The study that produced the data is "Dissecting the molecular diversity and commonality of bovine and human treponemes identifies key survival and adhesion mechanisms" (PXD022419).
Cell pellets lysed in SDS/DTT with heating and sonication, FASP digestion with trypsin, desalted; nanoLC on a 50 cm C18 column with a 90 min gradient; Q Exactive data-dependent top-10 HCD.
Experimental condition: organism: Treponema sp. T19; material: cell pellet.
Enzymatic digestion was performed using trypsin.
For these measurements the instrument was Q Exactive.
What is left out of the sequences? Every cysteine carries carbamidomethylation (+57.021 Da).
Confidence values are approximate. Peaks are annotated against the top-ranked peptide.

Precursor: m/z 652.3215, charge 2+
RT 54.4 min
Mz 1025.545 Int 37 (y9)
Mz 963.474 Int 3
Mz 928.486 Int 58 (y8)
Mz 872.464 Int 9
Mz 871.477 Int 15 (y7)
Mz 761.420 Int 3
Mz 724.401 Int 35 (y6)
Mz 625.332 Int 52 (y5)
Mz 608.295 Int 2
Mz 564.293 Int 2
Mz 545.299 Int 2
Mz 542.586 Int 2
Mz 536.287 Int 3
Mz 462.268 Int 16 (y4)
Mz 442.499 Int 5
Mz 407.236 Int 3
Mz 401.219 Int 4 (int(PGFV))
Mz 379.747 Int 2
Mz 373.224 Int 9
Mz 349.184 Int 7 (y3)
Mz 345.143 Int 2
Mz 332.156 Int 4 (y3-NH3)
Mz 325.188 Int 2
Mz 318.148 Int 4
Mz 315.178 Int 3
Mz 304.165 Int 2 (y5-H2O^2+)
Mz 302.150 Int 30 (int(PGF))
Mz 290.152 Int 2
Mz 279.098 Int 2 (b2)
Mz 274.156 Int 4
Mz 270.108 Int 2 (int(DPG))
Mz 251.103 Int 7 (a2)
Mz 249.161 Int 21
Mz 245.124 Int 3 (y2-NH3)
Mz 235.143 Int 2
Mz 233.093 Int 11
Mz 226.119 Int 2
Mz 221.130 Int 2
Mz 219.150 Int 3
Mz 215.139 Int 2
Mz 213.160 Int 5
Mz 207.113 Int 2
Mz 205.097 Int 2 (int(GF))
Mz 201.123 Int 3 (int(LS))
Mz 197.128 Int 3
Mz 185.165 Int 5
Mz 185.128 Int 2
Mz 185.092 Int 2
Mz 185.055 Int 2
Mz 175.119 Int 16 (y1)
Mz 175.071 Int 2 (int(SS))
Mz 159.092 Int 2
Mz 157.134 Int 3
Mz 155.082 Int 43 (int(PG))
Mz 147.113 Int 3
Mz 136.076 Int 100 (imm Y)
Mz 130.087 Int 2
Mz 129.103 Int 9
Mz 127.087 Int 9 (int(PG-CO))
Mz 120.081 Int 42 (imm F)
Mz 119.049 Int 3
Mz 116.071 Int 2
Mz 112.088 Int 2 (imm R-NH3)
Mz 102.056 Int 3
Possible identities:
1) YDPGFVYLSSR (confidence 0.99)
Molecular formula: C61H86N14O18; Theoretical neutral mass: 1302.6245 Da; Error: +3.1 ppm; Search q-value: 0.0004; Neutral mass: 1302.628 Da; Residues whose order the peaks leave open: Y1-D2